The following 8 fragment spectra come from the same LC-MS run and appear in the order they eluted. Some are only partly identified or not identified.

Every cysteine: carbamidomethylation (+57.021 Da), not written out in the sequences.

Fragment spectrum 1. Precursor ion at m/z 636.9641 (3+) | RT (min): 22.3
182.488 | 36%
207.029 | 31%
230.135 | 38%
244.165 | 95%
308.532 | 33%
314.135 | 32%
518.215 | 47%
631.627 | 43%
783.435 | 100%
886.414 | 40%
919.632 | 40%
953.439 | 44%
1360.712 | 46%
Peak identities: y2 +PK = 244.165; y8 = 783.435; y17²⁺ = 886.414
Sequences that fit:
- HSSCPHPDHAPGGSQLPK: low, 60%

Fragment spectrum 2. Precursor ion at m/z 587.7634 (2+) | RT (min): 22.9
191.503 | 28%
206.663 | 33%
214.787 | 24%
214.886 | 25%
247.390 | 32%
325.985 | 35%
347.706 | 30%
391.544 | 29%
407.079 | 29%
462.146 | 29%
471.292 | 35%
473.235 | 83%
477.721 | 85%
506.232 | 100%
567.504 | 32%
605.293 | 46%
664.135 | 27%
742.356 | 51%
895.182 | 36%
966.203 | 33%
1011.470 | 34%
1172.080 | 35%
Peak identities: y5 = 605.293; y6 +H = 742.356; y8²⁺ +PD = 477.721; y9²⁺ +G = 506.232
Sequences that fit:
- YGPDHPEMTK: high, 90%

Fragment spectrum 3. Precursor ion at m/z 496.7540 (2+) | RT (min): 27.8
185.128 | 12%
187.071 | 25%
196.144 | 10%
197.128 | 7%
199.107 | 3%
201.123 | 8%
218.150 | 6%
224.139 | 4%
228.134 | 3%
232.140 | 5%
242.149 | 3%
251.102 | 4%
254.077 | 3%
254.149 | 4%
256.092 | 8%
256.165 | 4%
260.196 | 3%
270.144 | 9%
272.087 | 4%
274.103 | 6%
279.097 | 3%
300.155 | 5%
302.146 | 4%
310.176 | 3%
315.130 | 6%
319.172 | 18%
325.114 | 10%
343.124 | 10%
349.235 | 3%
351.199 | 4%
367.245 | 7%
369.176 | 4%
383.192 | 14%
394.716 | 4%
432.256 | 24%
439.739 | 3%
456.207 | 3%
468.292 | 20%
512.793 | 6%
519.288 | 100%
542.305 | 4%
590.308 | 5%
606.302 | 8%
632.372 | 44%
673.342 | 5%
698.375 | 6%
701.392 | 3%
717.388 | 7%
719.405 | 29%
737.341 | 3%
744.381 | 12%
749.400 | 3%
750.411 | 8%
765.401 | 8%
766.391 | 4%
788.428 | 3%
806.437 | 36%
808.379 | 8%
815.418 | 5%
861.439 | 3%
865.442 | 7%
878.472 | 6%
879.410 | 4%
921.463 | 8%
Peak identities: y2 +GR = 232.140; y3 +S = 319.172; y4 +L = 432.256; y5 +S = 519.288; y6 +L = 632.372; y7 +S = 719.405; y8 +S = 806.437; y9 +D = 921.463; b2 +AD = 187.071; b3 +S = 274.103; y3-NH3 = 302.146; y7-H2O = 701.392; y7-H2O²⁺ = 351.199; y8-H2O = 788.428; y8-H2O²⁺ = 394.716; b3-H2O = 256.092; b4-H2O = 343.124; b5-H2O = 456.207; int SL = 201.123
Sequences that fit:
- ADSSLSLSGR: very high, 99%

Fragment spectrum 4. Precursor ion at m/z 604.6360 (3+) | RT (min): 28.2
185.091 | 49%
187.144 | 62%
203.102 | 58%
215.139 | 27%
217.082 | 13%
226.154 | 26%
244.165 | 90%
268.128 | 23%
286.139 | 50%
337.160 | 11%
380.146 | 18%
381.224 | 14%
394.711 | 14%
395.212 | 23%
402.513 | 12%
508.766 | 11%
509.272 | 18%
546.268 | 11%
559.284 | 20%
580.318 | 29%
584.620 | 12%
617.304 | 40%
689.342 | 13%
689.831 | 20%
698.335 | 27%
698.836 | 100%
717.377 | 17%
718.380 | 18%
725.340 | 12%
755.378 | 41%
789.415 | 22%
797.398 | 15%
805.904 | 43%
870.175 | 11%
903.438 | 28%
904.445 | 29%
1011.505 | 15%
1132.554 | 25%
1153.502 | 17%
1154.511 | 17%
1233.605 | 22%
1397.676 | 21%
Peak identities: y2 +PK = 244.165; y3 +H = 381.224; y5 +AQ = 580.318; y6 +H = 717.377; y7²⁺ +A = 394.711; y8 +D = 903.438; y9²⁺ +I = 508.766; y12²⁺ +YTD = 698.335; b2 +TT = 203.102; y2-H2O = 226.154; b2-H2O = 185.091; b3-H2O = 286.139; int HAQ = 337.160; int YTD = 380.146; y8+i = 904.445
Sequences that fit:
- TTTLYTDIDAHAQHPK: very high, 99%

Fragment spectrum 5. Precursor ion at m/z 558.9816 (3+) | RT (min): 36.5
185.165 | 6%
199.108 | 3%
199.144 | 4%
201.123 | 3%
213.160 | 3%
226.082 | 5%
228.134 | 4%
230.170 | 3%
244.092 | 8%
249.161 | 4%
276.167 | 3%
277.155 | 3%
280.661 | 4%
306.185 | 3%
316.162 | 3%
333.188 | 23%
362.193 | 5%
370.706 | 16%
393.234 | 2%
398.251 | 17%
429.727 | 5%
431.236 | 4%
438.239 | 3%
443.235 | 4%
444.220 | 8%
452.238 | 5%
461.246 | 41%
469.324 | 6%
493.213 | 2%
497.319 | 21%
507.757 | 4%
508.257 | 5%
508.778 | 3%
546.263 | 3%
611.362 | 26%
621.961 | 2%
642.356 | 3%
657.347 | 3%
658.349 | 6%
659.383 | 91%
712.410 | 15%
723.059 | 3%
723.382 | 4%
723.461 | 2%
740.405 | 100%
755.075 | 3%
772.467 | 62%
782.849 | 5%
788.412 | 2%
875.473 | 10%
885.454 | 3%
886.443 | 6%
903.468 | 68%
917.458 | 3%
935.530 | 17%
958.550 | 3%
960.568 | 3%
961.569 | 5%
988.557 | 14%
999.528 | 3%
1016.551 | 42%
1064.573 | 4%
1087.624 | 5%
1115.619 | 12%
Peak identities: y2 +TR = 276.167; y3 +G = 333.188; y4 +Q = 461.246; y5²⁺ +V = 280.661; y6 +V = 659.383; y7 +L = 772.467; y8 +Y = 935.530; y9 +E = 1064.573; b4 = 398.251; b5 +V = 497.319; b5²⁺ = 249.161; b6 +N = 611.362; b6²⁺ = 306.185; b7 +E = 740.405; b7²⁺ = 370.706; b8 +Y = 903.468; b8²⁺ = 452.238; b9 +L = 1016.551; b9²⁺ = 508.778; b10 +V = 1115.619; y3-NH3 = 316.162; y4-H2O = 443.235; y4-NH3 = 444.220; y6-NH3 = 642.356; b7-NH3 = 723.382; b7-NH3²⁺ = 362.193; b8-H2O = 885.454; b8-NH3 = 886.443; b9-NH3 = 999.528; a5 = 469.324; a7 = 712.410; a8 = 875.473; a9 = 988.557; a10 = 1087.624; int LV-CO = 185.165; int VV = 199.144; int LV = 213.160; int NE-H2O = 226.082; int VQ = 228.134; int NE = 244.092; int YL = 277.155
Sequences that fit:
- RGLAVNEYLVVQGTR: very high, 99%

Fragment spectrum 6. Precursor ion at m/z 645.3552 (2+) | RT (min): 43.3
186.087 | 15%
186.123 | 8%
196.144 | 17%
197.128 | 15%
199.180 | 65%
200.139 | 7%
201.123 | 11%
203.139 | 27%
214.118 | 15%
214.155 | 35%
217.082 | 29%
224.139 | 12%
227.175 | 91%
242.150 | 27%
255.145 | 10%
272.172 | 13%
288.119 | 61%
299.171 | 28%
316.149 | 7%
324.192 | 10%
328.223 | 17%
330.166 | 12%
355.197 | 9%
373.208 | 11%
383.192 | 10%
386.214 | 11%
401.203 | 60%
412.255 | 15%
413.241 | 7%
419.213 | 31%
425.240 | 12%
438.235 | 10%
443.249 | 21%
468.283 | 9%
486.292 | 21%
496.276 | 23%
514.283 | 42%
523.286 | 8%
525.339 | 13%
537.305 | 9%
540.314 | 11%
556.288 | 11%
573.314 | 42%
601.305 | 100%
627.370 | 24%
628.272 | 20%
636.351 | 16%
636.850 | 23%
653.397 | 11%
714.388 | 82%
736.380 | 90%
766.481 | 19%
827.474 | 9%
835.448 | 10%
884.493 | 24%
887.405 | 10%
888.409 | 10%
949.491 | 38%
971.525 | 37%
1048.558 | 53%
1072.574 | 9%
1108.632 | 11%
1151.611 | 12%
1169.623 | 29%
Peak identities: y6 = 736.380; y7 +V = 835.448; y8 +N = 949.491; y9 +V = 1048.558; b2 +QI = 242.150; b2-H2O = 224.139; b3-NH3 = 324.192; b4-NH3 = 438.235; b5-NH3 = 537.305; a2 = 214.155; p-H2O²⁺ = 636.351; p-H2O²⁺+i = 636.850
Sequences that fit:
- QIVNVPSFMVR: high, 90%

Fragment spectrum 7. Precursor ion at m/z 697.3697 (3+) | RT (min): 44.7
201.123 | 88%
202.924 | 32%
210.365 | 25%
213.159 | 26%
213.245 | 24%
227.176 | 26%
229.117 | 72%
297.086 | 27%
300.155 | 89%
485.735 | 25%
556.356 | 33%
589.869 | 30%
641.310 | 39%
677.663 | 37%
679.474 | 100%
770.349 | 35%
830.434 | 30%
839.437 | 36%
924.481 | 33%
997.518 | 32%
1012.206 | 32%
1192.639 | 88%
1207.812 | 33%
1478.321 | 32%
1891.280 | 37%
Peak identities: y5 = 641.310; y6 +E = 770.349; y10 = 1192.639; y15²⁺ = 839.437; b2 +DL = 229.117; b3 +A = 300.155; y15-H2O²⁺ = 830.434; a2 = 201.123; int VL = 213.159; int LI = 227.176
Sequences that fit:
- DLALQDGGKPVLIEAMTYR: high, 90%

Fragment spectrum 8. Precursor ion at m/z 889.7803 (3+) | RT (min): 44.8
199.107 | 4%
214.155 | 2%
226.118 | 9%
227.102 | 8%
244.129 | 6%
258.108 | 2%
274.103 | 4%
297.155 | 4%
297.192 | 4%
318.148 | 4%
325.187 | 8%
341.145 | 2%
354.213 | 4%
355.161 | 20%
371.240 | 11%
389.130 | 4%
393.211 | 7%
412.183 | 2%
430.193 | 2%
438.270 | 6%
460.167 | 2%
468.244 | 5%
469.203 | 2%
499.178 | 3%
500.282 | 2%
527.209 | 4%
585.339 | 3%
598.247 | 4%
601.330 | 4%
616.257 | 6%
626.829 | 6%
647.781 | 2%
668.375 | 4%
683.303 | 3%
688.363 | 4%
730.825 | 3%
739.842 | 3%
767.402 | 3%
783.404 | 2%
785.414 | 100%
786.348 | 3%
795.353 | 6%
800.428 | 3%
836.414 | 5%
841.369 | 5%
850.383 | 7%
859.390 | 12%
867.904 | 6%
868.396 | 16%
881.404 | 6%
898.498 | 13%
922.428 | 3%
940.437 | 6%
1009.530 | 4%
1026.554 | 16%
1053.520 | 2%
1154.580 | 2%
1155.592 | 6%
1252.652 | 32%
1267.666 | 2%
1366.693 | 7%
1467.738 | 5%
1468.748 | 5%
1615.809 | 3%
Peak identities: y3 +PVR = 371.240; y4 +E = 500.282; y5 +T = 601.330; y6 +S = 688.363; y7 +P = 785.414; y7²⁺ = 393.211; y8 +I = 898.498; y9 +Q = 1026.554; y10 +E = 1155.592; y11 +P = 1252.652; y11²⁺ = 626.829; y12 +N = 1366.693; y13 +T = 1467.738; b3 +GVS = 244.129; b5 +AD = 430.193; b7 +DA = 616.257; b10 +PGA = 841.369; b11 +V = 940.437; b12 +L = 1053.520; y3-NH3 = 354.213; y7-H2O = 767.402; y9-NH3 = 1009.530; b3-H2O = 226.118; b4-H2O = 297.155; b5-H2O = 412.183; b6-H2O = 527.209; b7-H2O = 598.247; b11-H2O = 922.428; int PE-CO = 199.107; int PE = 227.102; int EQ = 258.108; int SAD = 274.103; int PGAV = 325.187; int NPE = 341.145; int PEQ = 355.161; int SADD = 389.130; int PGAVL = 438.270; int PEQI = 468.244; int NPEQ = 469.203; int PGAVLF = 585.339; y13+i = 1468.748
Sequences that fit:
- GVSADDAPGAVLFTNPEQIPSTEPVR: very high, 99%

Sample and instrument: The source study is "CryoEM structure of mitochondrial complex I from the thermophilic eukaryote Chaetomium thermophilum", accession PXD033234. The specimen is from Thermochaetoides thermophila. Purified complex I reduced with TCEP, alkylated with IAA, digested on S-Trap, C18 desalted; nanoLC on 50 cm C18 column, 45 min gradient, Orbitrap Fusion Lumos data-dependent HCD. Recorded for this sample: material: purified mitochondrial complex I. Proteins were cut into peptides with trypsin. Acquisition: HCD on Orbitrap Fusion Lumos.